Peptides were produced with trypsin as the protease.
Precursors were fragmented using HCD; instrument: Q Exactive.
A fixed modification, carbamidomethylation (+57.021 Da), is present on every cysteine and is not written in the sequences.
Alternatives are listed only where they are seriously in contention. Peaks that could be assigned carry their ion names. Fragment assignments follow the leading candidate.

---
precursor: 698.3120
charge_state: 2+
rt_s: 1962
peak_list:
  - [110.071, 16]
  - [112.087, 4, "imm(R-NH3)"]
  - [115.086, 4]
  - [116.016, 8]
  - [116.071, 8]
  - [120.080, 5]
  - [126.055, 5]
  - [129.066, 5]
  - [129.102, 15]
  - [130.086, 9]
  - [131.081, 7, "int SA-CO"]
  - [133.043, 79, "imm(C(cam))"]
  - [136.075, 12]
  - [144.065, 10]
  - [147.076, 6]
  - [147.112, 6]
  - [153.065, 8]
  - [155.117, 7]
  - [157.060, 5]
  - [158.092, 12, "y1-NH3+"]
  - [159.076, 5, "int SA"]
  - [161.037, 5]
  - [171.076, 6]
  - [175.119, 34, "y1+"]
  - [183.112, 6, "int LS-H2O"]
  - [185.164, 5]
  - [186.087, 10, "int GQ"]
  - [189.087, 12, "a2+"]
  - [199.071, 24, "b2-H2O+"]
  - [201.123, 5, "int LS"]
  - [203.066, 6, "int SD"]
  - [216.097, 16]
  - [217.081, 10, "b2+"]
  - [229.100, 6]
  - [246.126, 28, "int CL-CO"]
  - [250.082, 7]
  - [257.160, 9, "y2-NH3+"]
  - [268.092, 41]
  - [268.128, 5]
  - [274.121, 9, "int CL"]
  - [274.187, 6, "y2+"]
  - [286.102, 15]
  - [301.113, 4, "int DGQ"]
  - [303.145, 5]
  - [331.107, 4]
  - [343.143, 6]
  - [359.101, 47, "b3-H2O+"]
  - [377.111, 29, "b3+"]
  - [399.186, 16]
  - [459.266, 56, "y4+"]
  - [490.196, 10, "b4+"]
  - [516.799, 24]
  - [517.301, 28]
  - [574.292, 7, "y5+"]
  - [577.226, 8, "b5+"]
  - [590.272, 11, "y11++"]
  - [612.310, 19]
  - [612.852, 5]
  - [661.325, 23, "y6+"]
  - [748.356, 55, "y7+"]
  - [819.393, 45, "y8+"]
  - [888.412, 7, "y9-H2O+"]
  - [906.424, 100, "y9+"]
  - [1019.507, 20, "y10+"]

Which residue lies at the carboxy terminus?
R, that is, arginine.

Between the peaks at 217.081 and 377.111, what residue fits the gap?
A residue mass of 160.031, that of cysteine (C) with carbamidomethylation, matches the observed gap of 160.030.

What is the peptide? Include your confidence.
DTCLSASSDGQVR [very high]

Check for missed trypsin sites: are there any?
It has none.

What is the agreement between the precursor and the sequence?
Since the calculated m/z is 698.3121, the error works out to -0.1 ppm.